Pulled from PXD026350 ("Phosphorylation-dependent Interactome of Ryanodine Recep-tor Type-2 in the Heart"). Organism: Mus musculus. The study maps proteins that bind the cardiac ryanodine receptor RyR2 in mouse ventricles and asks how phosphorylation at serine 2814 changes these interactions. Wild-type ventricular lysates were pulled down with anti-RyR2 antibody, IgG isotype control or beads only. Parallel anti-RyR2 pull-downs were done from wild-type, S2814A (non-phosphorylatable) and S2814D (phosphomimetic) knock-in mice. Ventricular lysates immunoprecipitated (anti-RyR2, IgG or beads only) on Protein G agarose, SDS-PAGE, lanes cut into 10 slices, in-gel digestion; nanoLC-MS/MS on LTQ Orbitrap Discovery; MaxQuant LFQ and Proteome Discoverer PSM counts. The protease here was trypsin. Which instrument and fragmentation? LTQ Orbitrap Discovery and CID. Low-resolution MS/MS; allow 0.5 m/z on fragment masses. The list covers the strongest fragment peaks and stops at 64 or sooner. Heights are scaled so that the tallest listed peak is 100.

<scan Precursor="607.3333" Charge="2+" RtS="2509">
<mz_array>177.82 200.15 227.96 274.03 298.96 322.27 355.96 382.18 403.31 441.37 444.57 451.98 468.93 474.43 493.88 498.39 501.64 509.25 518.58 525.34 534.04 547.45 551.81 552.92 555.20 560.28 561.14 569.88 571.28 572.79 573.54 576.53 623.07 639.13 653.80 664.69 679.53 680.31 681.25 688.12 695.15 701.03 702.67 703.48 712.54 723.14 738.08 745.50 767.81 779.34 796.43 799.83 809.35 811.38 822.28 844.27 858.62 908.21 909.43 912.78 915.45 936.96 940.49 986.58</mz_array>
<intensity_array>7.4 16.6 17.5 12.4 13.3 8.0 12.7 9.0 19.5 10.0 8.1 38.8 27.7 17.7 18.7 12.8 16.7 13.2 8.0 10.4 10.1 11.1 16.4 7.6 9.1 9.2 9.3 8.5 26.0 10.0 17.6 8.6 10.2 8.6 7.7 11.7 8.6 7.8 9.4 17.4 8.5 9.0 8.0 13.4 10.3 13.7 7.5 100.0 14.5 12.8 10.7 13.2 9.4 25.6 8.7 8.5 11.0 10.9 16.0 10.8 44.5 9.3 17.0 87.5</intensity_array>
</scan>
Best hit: (cam)-GIAGLGDVAEVR (prob. 0.70) or another sequence or form (prob. 0.30)
Precursor neutral mass: 1212.652 Da
Ions assigned: 200.15 [a_2] | 227.96 [b_2] | 274.03 [y_2] | 298.96 [b_3] | 403.31 [y_3] | 441.37 [a_5] | 474.43 [y_4] | 493.88 [y_10^2] | 745.50 [y_7] | 811.38 [b_9] | 858.62 [y_8] | 915.45 [y_9] | 940.49 [b_10] | 986.58 [y_10]